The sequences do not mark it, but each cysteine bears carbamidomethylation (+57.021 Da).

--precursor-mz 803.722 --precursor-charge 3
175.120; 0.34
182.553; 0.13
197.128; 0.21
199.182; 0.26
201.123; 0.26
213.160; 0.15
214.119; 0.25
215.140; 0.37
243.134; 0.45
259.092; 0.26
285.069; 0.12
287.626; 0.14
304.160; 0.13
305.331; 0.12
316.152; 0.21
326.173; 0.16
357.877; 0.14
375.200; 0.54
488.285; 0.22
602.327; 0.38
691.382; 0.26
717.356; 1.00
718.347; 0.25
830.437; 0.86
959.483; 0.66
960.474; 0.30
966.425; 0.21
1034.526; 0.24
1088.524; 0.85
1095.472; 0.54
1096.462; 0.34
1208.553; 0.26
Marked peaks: {"175.12": "y1", "304.16": "y2", "375.20": "y3", "488.29": "y4", "602.33": "y5", "717.36": "y6", "830.44": "y7", "959.48": "y8", "1088.52": "y9", "214.12": "b2", "966.43": "b8", "1095.47": "b9", "1208.55": "b10", "215.14": "internal EL-CO", "243.13": "internal EL", "259.09": "internal EE"}
Plausible peptides: {"VNVM[Oxidation]DLDYELLEELDNIAER": "very high, 99%"}
Mods: oxidation on M4 | Theoretical neutral mass: 2408.1417 Da | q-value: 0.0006

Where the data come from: The sample was prepared from Danio rerio. Conditions of this sample: material: regenerating mandible tissue. Cleaved with trypsin. The mass spectrometer used for acquisition was Q Exactive HF. Fragment peaks have been charge-reduced to 1+ wherever their charge could be determined.